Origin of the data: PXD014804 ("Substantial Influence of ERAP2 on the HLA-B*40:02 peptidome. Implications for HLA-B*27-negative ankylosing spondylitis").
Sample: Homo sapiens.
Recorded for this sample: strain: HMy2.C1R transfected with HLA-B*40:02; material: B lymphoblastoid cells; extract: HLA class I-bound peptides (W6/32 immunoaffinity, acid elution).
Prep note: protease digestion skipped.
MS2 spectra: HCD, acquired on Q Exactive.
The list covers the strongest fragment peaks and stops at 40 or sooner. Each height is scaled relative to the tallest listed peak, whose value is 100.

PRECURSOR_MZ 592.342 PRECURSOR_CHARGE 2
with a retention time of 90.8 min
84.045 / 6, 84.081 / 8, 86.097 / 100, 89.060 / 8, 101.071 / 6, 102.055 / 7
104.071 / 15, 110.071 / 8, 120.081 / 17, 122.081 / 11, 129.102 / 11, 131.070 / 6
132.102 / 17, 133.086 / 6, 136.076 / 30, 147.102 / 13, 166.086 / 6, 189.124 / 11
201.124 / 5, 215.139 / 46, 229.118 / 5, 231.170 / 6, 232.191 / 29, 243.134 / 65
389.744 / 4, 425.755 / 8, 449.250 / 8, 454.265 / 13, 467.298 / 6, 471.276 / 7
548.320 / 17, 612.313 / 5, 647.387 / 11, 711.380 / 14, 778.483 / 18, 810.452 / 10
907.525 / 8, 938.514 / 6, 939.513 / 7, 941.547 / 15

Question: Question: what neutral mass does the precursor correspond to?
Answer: By the relation M = (m/z − 1.00728) × 2, M is 1182.669 Da.

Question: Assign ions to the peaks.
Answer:
132.102: y(1) +L
231.170: y(2) +V
467.298: y(4) +HV
778.483: y(7) +PTL
389.744: y(7)++
941.547: y(8) +Y
471.276: y(8)++
243.134: b(2) +IE
215.139: a(2)
449.250: int. PTLH
548.320: int. PTLHV
647.387: int. PTLHVV
84.045: immonium E-H2O
86.097: immonium L/I
102.055: immonium E
110.071: immonium H
136.076: immonium Y

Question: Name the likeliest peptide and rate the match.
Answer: IEYPTLHVVL (high, 99%)

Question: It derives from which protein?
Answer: Box C/D snoRNA protein 1 (ZNHIT6, Q9NWK9), residues 436 to 445.

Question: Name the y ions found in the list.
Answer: y1, y2, y4, y7 and y8.